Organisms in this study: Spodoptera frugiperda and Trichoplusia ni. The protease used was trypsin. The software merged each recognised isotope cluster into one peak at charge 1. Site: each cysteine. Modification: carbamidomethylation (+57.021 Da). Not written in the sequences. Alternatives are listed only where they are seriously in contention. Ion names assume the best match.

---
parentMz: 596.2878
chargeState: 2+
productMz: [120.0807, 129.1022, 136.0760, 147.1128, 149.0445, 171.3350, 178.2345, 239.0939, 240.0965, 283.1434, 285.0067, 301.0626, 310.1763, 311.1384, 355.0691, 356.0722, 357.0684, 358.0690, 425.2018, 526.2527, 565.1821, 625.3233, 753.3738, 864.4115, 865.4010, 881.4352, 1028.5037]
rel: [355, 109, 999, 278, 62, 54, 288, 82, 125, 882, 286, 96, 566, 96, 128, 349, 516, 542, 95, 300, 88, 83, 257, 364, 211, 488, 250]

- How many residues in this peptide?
  9 amino acid residues.

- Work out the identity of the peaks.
  147.1128 is y1 +K; 310.1763 is y2 +Y; 425.2018 is y3 +D; 526.2527 is y4 +T; 625.3233 is y5 +V; 753.3738 is y6 +Q; 881.4352 is y7 +Q; 1028.5037 is y8 +F; 311.1384 is b2 +YF; 129.1022 is y1-H2O; 864.4115 is y7-NH3; 283.1434 is a2; 120.0807 is imm(F); 136.0760 is imm(Y)

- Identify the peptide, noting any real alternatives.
  YFQQVTDYK
Certainty: 99%

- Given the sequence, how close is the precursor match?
  Calc. m/z 596.2877, error +0.2 ppm.

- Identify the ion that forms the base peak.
  m/z 136.0760 is assigned as imm(Y), that is, the immonium ion of tyrosine.